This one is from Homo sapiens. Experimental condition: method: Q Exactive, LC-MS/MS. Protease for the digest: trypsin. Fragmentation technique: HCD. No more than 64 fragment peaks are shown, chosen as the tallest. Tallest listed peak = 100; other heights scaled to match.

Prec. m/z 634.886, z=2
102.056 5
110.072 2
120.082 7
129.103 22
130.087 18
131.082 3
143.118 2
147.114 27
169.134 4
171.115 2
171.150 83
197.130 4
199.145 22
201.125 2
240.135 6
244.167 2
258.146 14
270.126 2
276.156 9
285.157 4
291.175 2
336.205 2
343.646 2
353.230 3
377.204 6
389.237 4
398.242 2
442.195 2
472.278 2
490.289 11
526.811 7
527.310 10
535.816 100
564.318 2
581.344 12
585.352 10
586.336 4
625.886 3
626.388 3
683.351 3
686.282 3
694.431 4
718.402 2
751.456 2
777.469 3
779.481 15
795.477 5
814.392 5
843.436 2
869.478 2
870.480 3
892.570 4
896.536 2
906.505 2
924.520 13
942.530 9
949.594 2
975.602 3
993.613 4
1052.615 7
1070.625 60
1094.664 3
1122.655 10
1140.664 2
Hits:
  VVPVRLDLTEK [0.99]
Formula: C57H101N15O17
Intensity explained: 80%
Species: Homo sapiens
Measured neutral mass: 1267.757 Da
Stretches of unproven order: P3-R5, L6-D7
Ion assignments:
535.82: y9++
171.15: a2+
1070.63: y9+
147.11: y1+
129.10: y1-H2O+
199.15: b2+
130.09: y1-NH3+
779.48: b7+
258.15: y2-H2O+
581.34: internal PVRLD
490.29: y4+
585.35: y10++
1122.66: b10+
276.16: y2+
526.81: y9-H2O++
1052.62: y9-H2O+
377.20: y3+
102.06: immonium E
169.13: internal VP-CO
694.43: internal PVRLDL
197.13: internal VP
993.61: b9+
892.57: b8+
1094.66: a10+
353.23: internal PVR
975.60: b9-H2O+
626.39: prec-H2O++ isotope
625.89: prec-H2O++
472.28: y4-H2O+
718.40: y6+